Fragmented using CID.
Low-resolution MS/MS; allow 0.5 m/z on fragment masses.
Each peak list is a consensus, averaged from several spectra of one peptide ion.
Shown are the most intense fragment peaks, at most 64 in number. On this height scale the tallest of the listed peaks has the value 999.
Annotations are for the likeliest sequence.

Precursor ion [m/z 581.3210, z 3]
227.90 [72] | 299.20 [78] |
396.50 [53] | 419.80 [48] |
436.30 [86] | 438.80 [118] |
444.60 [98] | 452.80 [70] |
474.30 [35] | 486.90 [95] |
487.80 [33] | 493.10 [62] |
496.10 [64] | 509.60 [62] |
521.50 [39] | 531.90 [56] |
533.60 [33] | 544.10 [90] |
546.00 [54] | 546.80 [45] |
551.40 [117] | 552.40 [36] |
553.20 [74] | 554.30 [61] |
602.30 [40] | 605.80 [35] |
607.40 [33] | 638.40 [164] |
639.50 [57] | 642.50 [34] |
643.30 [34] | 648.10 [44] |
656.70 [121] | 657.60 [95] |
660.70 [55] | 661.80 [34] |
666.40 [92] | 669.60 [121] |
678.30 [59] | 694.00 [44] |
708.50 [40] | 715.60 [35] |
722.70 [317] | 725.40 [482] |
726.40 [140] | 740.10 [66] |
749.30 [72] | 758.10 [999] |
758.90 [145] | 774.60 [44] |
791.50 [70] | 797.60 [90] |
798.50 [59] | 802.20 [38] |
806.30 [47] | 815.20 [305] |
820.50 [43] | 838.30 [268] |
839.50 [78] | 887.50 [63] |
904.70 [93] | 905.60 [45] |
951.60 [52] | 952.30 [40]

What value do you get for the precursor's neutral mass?
The m/z less the proton mass (1.00728), all multiplied by 3, is 1740.941 Da.

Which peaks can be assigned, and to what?
758.10 [y13 2+]; 725.40 [y6]; 722.70 [y12 2+]; 815.20 [y14 2+]; 838.30 [y7]; 638.40 [y5]; 726.40 [y6 isotope]; 551.40 [y4]; 444.60 [y11 3+ or b8-NH3 2+]; 904.70 [b8]; 544.10 [b10-H2O 2+ or y14 3+]; 299.20 [b3]; 791.50 [b7]; 452.80 [b8 2+]; 678.30 [b6]; 639.50 [y5 isotope]; 951.60 [y8]; 419.80 [y7 2+]; 905.60 [b8 isotope]; 552.40 [y4 isotope]

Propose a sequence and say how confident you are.
LNAIEHILLSSFEQK (prob. 99%)

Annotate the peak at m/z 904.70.
Assignment for m/z 904.70: b8, i.e. the first 8 residues (LNAIEHIL), charge 1+.

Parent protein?
N-alpha-acetyltransferase 35, NatC auxiliary subunit (mak10, Q9USY3), residues 490 to 504.